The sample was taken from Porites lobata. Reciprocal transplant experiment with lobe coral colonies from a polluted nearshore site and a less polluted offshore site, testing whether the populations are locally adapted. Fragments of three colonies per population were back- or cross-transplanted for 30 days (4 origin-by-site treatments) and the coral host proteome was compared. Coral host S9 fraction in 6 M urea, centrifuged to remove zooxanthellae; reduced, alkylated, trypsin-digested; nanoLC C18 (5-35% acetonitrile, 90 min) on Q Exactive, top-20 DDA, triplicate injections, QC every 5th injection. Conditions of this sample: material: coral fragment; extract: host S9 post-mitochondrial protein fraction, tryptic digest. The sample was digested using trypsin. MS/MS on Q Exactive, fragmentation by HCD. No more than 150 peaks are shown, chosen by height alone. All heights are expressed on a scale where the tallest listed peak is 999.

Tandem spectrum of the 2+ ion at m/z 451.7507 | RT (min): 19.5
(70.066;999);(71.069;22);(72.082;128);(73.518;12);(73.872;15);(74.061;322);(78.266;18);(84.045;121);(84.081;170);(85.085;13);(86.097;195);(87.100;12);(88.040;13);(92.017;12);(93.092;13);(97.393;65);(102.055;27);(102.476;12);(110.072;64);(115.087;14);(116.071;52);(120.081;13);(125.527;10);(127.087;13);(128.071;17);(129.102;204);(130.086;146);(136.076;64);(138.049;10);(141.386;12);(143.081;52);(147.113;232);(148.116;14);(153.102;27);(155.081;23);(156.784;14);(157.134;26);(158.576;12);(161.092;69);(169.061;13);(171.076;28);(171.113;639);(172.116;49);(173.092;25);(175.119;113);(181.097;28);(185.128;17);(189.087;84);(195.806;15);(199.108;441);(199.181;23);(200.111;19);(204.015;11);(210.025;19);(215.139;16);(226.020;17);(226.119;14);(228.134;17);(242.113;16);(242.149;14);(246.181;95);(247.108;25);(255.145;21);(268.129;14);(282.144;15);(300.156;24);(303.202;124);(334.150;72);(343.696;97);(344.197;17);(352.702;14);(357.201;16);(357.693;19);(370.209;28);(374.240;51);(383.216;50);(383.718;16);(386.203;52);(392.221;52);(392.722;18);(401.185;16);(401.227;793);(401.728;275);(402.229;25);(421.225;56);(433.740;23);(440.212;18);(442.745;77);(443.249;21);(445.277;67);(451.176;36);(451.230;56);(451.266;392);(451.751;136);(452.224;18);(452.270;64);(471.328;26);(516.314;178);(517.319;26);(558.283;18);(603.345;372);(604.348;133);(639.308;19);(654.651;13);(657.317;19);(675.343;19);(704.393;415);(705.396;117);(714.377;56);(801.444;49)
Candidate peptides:
1) TPTSAAAGVK, firm
Modified residues: none | Calculated monoisotopic mass: 901.4869 Da | Error: -0.1 ppm | Bond coverage: 9 of 9 | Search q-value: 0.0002 | Source protein: Uncharacterized protein (PLOB_00048143, A0ABN8N208) | Precursor neutral mass: 901.487 Da | Order taken from the database: none
Fragment matches: 147.113 is y1, 246.181 is y2, 303.202 is y3, 374.240 is y4, 445.277 is y5, 516.314 is y6, 603.345 is y7, 704.393 is y8, 352.702 is y8^2+, 801.444 is y9, 401.227 is y9^2+, 199.108 is b2, 300.156 is b3, 657.317 is b8, 129.102 is y1-18, 130.086 is y1-17, 343.696 is y8-18^2+, 392.221 is y9-18^2+, 181.097 is b2-18, 282.144 is b3-18, 440.212 is b5-18, 639.308 is b8-18, 74.061 is a1, 171.113 is a2, 442.745 is p-18^2+, 451.751 is p^2+, 115.087 is internal AA-28, 143.081 is internal AA, 161.092 is internal TS-28, 171.076 is internal TS-18, 189.087 is internal TS, 228.134 is internal AGV, 70.066 is immonium P, 72.082 is immonium V, 84.081 is immonium K-17, 71.069 is immonium P isotope, 85.085 is immonium K-17 isotope, 148.116 is y1 isotope, 172.116 is a2 isotope, 200.111 is b2 isotope, 344.197 is y8-18^2+ isotope, 392.722 is y9-18^2+ isotope, 401.728 is y9^2+ isotope, 402.229 is y9^2+ 2nd isotope, 443.249 is p-18^2+ isotope, 517.319 is y6 isotope, 604.348 is y7 isotope, 705.396 is y8 isotope